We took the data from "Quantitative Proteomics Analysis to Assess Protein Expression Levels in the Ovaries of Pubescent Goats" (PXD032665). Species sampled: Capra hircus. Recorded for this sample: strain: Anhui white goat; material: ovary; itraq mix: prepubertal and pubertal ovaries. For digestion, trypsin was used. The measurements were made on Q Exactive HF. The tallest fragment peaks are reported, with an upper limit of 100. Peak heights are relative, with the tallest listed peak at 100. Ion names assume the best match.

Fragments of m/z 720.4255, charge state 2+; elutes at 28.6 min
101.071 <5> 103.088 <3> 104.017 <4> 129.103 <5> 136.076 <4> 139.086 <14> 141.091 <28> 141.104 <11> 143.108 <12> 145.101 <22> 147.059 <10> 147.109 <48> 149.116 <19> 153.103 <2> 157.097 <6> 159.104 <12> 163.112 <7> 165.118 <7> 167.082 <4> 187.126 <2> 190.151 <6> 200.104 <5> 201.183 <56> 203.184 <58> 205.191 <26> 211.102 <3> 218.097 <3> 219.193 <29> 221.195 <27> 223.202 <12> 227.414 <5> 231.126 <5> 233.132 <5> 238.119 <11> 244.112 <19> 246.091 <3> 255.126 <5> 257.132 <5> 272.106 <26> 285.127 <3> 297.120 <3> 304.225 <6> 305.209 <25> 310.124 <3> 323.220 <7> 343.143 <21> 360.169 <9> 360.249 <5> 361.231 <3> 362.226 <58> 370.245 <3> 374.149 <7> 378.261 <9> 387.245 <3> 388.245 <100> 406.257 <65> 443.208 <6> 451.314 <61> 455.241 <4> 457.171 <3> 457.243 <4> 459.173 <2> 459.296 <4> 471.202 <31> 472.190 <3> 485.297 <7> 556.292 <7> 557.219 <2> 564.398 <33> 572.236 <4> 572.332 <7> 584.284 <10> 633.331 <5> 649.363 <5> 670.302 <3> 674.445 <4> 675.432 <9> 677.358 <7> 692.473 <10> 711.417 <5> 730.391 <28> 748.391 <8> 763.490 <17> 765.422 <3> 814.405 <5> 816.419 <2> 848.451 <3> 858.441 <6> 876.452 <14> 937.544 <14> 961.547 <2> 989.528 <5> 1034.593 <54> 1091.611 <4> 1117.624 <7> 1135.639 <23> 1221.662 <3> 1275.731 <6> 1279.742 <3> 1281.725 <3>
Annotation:
ion	m/z
imm(Q)	101.071
intact tag	305.209
internal PC(pam)A	343.143
internal C(pam)AQ	374.149
a1	378.261
b1	406.257
y1	451.314
internal PC(pam)AQ	471.202
b2-H2O	485.297
y2	564.398
internal PC(pam)AQL	584.284
a3	649.363
y3-H2O	674.445
y3-NH3	675.432
b3	677.358
prec-H2O++	711.417
b4-H2O	730.391
b4	748.391
y4	763.490
a5	848.451
b5-H2O	858.441
b5	876.452
y5	937.544
b6	989.528
y6	1034.593
Assignment: (itraq8)-TPC(pam)AQLK(itraq8)
Estimated probability: 0.90
Modified residues: an iTRAQ 8-plex tag on the N-terminus, propionamide on C3 and an iTRAQ 8-plex tag on K7; Calculated monoisotopic mass: 1438.8427 Da; Share of listed intensity explained: 35%; Residues whose order the peaks leave open: none